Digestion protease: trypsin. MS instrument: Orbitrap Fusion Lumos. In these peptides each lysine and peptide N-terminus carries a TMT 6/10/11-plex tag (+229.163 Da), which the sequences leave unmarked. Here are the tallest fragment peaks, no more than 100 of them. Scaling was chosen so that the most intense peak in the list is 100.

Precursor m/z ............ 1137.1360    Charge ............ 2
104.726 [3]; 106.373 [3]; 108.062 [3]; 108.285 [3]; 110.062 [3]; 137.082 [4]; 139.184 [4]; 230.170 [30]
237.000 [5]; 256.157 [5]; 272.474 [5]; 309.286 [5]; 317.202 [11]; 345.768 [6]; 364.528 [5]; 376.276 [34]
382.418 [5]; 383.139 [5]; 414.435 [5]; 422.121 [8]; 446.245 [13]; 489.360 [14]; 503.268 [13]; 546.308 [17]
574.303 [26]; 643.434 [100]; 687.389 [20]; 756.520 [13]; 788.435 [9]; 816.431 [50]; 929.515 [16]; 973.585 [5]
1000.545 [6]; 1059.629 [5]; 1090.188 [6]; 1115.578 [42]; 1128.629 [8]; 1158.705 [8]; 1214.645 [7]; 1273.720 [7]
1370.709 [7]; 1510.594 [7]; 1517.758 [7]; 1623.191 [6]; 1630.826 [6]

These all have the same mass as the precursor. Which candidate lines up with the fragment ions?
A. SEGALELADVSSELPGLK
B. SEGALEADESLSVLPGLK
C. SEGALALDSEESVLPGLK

A, namely SEGALELADVSSELPGLK.

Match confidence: 99%
Peak annotations: 376.276 y1 +K | 489.360 y2 +L | 643.434 y4 +PG | 756.520 y5 +L | 1059.629 y8 +SSE | 1273.720 y10 +DV | 317.202 b1 +S | 446.245 b2 +E | 503.268 b3 +G | 574.303 b4 +A | 687.389 b5 +L | 816.431 b6 +E | 929.515 b7 +L | 1000.545 b8 +A | 1115.578 b9 +D | 1214.645 b10 +V | 1517.758 b13 +SSE | 1630.826 b14 +L | 1370.709 b12-H2O | 546.308 a4 | 788.435 a6 | 1128.629 precursor-NH3++ | 230.170 intact tag